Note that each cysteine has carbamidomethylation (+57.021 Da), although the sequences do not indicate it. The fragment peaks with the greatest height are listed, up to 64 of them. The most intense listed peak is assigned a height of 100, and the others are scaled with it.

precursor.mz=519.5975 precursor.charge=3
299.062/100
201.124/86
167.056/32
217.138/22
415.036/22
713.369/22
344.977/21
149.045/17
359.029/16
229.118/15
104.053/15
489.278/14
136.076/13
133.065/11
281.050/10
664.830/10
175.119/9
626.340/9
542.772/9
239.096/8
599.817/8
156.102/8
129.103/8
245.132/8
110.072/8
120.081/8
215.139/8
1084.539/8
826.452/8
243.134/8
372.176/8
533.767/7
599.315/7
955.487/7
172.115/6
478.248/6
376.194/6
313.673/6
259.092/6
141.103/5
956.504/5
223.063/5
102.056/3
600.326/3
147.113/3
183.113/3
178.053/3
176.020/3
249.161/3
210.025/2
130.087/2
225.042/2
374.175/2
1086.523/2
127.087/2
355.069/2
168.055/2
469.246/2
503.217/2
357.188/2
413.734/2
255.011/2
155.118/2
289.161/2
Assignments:
ion	m/z
y1	175.119
y2	289.161
y3	376.194
y4	489.278
y5	626.340
y5²⁺	313.673
y6	713.369
y6²⁺	357.188
y7	826.452
y7²⁺	413.734
y8	955.487
y8²⁺	478.248
y9	1084.539
y9²⁺	542.772
y10²⁺	599.315
y11²⁺	664.830
b2	229.118
y8-H2O²⁺	469.246
y9-H2O²⁺	533.767
a2	201.124
int LEE	372.176
int MLE	374.175
int MLEE	503.217
imm(E)	102.056
imm(M)	104.053
imm(H)	110.072
y10²⁺ 13C	599.817
Shortlist:
- DIMLEELSHLSNR [confident]
Modified residues: none
Theoretical neutral mass: 1555.7664 Da
Mass error: +2.7 ppm
Source protein: Myozenin-2 (MYOZ2, Q9NPC6)
Observed mass: 1555.771 Da
Order taken from the database: D1-I2

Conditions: Species in the dataset: Homo sapiens and Mus musculus. Sample details: material: iPSC-derived cardiomyocytes; time: day 39 of differentiation; extract: mitochondria-enriched protein extract. Peptides were generated by digestion with trypsin. Acquisition was done on Q Exactive.